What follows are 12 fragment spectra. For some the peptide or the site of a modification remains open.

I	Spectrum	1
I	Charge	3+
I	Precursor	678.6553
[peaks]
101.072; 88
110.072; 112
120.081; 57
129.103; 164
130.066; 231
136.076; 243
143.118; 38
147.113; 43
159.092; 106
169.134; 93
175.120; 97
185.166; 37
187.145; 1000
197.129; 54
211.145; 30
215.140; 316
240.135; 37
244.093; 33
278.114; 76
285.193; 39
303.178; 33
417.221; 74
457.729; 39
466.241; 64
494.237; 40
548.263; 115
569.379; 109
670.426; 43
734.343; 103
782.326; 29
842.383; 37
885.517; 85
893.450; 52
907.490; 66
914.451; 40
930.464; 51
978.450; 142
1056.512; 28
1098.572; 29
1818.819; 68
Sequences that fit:
1. TLLDQHGQYPVW[+31.9898]M[+15.9949]NQR [doubtful]
2. TLLDQHGQYP[+15.9949]VW[+31.9898]MNQR [doubtful]
Neutral mass: 2032.944 Da
Marked peaks for the first candidate: 187.15: a2 | 215.14: b2 | 136.08: Y immonium | 978.45: y7 | 110.07: H immonium | 159.09: W immonium | 175.12: y1 | 101.07: Q immonium | 417.22: y3 | 197.13: b2-H2O | 893.45: b8 | 494.24: internal-LDQH | 914.45: y7-CH4SO | 303.18: y2 | 244.09: internal-DQ | 782.33: y5 | 1056.51: b9

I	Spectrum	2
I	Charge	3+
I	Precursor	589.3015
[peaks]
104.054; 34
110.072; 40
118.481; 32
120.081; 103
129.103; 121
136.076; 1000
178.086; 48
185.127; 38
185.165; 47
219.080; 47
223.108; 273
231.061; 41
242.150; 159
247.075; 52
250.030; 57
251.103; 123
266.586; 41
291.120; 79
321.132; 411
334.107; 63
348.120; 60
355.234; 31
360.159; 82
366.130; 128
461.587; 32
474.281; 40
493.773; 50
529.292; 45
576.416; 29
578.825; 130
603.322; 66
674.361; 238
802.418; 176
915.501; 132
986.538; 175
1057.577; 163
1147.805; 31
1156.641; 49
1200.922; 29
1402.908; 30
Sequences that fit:
1. YSDMIVAAIQAEK[+57.0215]NR [leaning]
Neutral mass: 1764.883 Da
Marked peaks: 136.08: Y immonium | 223.11: a2 | 674.36: y5 | 802.42: y6 | 986.54: y8 | 1057.58: y9 | 242.15: internal-IQ | 915.50: y7 | 578.83: y10^2+ | 366.13: b3 | 251.10: b2 | 360.16: internal-DMI | 603.32: y4 | 334.11: internal-SDM | 348.12: b3-H2O | 247.08: internal-DM | 493.77: y8^2+ | 1156.64: y10 | 219.08: internal-DM-CO | 529.29: y9^2+ | 474.28: y3 | 185.13: internal-AI | 104.05: M immonium | 355.23: internal-IVAA

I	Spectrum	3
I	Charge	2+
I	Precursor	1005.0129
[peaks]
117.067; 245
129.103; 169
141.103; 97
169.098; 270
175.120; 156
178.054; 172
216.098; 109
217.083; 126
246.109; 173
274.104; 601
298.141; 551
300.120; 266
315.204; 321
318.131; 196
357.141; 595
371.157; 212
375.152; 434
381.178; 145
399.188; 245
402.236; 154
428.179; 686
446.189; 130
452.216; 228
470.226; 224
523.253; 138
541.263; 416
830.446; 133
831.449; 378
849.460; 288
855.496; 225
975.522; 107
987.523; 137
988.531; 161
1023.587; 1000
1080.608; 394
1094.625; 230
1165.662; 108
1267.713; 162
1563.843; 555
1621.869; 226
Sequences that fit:
1. [+57.0215]-SETAPAETAAPAPVEKSPAK [doubtful]
2. SE[+57.0215]TAPAETAAPAPVEKSPAK [doubtful]
Neutral mass: 2008.011 Da
Marked peaks for the first candidate: 1023.59: y10 | 428.18: b4-H2O | 274.10: b2 | 357.14: b3-H2O | 1563.84: y16 | 298.14: internal-PAE | 375.15: b3 | 541.26: internal-PAETAA | 315.20: y3 | 169.10: internal-AP | 117.07: a1 | 399.19: internal-ETAP | 1094.63: y11 | 855.50: y8 | 470.23: internal-PAETA | 246.11: a2 | 129.10: y1-H2O | 402.24: y4 | 446.19: b4 | 1165.66: y12 | 141.10: internal-AP-CO

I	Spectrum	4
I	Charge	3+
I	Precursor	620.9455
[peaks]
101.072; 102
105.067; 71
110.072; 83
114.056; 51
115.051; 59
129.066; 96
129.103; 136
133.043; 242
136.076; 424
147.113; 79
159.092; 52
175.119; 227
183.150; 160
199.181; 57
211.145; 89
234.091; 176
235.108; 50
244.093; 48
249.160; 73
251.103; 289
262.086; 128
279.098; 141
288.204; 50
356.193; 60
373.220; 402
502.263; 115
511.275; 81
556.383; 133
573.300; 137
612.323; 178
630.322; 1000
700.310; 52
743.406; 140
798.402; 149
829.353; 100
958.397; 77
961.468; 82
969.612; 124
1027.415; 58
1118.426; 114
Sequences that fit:
1. SC[+71.0371]STHLEEC[+57.0215]LGAEPTR [leaning]
Neutral mass: 1859.815 Da
Marked peaks: 630.32: y6 | 373.22: y3 | 133.04: C(cam) immonium | 175.12: y1 | 234.09: a2 | 743.41: y7 | 573.30: y5 | 262.09: b2 | 502.26: y4 | 1118.43: b9 | 101.07: internal-GA-CO | 829.35: b7 | 129.07: internal-GA | 110.07: H immonium | 958.40: b8 | 356.19: y3-NH3 | 700.31: b6

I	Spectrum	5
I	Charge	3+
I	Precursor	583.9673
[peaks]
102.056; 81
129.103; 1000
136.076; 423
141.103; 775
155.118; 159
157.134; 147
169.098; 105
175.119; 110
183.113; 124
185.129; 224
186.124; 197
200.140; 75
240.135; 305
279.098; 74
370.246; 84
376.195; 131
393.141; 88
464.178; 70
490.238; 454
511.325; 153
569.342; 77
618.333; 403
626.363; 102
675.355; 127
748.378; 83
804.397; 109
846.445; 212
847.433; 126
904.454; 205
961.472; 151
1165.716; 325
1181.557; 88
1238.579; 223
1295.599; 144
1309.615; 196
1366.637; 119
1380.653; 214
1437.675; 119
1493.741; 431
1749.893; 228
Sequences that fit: none found
Neutral mass: 1748.880 Da

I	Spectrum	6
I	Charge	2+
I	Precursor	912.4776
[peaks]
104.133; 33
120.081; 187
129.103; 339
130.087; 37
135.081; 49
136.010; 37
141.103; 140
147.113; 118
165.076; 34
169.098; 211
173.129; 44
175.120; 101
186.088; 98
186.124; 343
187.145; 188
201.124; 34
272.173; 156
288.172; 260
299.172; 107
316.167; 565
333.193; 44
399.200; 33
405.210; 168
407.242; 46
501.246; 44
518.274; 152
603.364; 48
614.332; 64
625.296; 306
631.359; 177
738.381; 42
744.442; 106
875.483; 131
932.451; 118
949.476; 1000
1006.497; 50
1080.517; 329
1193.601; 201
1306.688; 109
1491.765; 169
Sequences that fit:
1. FK[+57.0215]GQILMPNIGYGSNK [tentative]
2. [+57.0215]-FKGQILMPNIGYGSNK [doubtful]
Neutral mass: 1822.941 Da
Marked peaks for the first candidate: 949.48: y9 | 316.17: b2-NH3 | 129.10: y1-H2O | 1080.52: y10 | 625.30: y6 | 1193.60: y11 | 120.08: F immonium | 631.36: b5 | 1491.77: y14 | 405.21: y4 | 518.27: b4 | 875.48: b7 | 932.45: y9-NH3 | 147.11: y1 | 1306.69: y12 | 299.17: internal-GQI | 744.44: b6 | 186.09: internal-GQ | 614.33: b5-NH3 | 603.36: a5 | 333.19: b2 | 501.25: b4-NH3 | 738.38: y7 | 130.09: y1-NH3

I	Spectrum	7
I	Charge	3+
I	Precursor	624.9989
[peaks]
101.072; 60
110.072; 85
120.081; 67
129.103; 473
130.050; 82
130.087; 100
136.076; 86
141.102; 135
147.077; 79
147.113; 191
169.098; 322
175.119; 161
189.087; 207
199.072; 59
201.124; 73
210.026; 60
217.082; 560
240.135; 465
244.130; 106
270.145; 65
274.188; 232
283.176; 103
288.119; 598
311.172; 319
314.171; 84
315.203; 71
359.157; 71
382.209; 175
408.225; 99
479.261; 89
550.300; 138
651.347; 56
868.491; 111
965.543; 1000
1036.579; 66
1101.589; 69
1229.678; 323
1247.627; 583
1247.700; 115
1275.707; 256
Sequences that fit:
1. SEAAPAAPAAAPPAEK[+57.0215]APAK [doubtful]
2. SEAAPAAPAAAPPAE[+57.0215]KAPAK [doubtful]
Neutral mass: 1871.975 Da
Marked peaks for the first candidate: 965.54: y9 | 288.12: b3 | 217.08: b2 | 129.10: y1-H2O | 240.14: internal-AAP | 169.10: internal-AP | 311.17: internal-AAPA | 1275.71: y13 | 189.09: a2 | 147.11: y1 | 141.10: internal-AP-CO | 868.49: y8 | 130.09: y1-NH3 | 408.23: internal-PAAPA | 479.26: internal-PAAPAA | 201.12: y2-NH3 | 315.20: y3 | 359.16: b4 | 1036.58: y10 | 199.07: b2-H2O | 651.35: internal-PPAEK[+57.0215]A

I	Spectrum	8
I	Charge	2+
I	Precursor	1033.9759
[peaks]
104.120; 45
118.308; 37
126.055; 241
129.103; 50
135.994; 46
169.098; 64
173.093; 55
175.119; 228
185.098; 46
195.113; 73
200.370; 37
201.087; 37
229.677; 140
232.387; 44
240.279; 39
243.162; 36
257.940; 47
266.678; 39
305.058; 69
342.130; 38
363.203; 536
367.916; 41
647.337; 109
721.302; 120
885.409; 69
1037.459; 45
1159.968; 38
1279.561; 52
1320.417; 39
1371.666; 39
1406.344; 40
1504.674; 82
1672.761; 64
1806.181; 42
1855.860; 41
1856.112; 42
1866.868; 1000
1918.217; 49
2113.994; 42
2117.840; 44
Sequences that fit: unassigned
Neutral mass: 2065.937 Da

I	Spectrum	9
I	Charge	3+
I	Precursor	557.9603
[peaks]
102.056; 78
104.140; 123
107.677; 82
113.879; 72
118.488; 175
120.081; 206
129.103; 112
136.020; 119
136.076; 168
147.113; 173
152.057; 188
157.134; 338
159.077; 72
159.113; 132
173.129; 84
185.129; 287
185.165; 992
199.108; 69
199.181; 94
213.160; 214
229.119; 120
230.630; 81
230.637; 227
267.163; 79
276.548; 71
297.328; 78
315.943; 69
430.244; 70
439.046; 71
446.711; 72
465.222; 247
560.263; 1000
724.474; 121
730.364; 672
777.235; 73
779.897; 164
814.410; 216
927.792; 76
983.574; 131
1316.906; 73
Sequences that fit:
1. IVLRLEC[+57.0215]VEPNC[+57.0215]R[+14.0157] [tentative]
Neutral mass: 1670.859 Da
Marked peaks: 560.26: y4 | 185.17: a2 | 730.36: y11^2+ | 213.16: b2 | 779.90: y12^2+ | 983.57: b8 | 724.47: b6 | 229.12: internal-VE | 102.06: E immonium

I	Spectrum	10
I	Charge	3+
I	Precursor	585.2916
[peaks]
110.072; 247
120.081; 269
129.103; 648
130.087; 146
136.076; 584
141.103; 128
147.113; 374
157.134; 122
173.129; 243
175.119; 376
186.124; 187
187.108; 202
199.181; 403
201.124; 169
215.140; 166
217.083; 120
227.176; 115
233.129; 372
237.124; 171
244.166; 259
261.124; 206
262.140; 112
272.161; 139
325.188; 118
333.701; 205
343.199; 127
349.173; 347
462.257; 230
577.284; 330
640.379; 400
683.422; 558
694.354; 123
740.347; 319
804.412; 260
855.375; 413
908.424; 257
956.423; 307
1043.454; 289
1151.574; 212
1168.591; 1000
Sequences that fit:
1. LIK[+57.0215]NNASTDYDLSDK [leaning]
Neutral mass: 1752.853 Da
Marked peaks: 129.10: y1-H2O | 136.08: Y immonium | 855.38: y7 | 199.18: a2 | 640.38: b5 | 147.11: y1 | 349.17: y3 | 577.28: y5 | 740.35: y6 | 956.42: y8 | 1043.45: y9 | 462.26: y4 | 130.09: y1-NH3 | 694.35: b12-H2O^2+ | 227.18: b2 | 262.14: y2

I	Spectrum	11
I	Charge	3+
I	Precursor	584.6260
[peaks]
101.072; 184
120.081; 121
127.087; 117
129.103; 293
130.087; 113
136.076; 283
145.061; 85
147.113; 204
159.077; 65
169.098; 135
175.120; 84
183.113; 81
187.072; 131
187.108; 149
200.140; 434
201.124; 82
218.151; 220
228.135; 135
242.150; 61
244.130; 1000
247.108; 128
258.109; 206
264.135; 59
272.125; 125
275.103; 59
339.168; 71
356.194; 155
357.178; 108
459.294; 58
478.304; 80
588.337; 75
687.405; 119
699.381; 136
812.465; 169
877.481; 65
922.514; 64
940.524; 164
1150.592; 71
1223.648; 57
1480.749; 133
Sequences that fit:
1. D[+57.0215]VDAAYMNKVELQAK [tentative]
2. [+57.0215]-DVDAAYMNKVELQAK [doubtful]
Neutral mass: 1750.856 Da
Marked peaks for the first candidate: 244.13: a2 | 200.14: y2-H2O | 129.10: y1-H2O | 136.08: Y immonium | 218.15: y2 | 258.11: internal-DAA | 147.11: y1 | 101.07: Q immonium | 1480.75: y13 | 187.07: internal-DA | 272.13: b2 | 687.41: y6 | 130.09: y1-NH3 | 357.18: internal-VDAA | 145.06: a1 | 201.12: y2-NH3 | 588.34: y5 | 159.08: internal-DA-CO | 242.15: internal-LQ | 459.29: y4 | 1223.65: y10

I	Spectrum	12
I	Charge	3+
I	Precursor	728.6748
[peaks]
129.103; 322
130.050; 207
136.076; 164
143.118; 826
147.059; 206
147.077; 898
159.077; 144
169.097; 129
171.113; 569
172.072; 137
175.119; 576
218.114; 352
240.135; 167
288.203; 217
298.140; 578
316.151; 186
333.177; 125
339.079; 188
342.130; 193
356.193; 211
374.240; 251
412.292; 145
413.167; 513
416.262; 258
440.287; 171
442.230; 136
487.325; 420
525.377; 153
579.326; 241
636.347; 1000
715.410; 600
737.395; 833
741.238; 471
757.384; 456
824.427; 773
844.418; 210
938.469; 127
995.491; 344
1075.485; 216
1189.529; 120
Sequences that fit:
1. VATERAESC[+71.0371]GNGNSTGYQIR [leaning]
Neutral mass: 2183.003 Da
Marked peaks: 636.35: y5 | 737.40: y6 | 143.12: a2 | 824.43: y7 | 175.12: y1 | 171.11: b2 | 757.38: b7 | 995.49: y9 | 416.26: y3 | 579.33: y4 | 288.20: y2 | 1075.49: b10 | 844.42: b8 | 136.08: Y immonium | 159.08: internal-TG | 172.07: internal-GN | 938.47: y8 | 1189.53: b11

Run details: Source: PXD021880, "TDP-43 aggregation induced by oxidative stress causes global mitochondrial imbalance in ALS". Organism of origin: Mus musculus. The digestion used trypsin. These spectra were measured on Q Exactive HF. Fragment m/z values are singly charged equivalents where a charge could be assigned, and as recorded otherwise.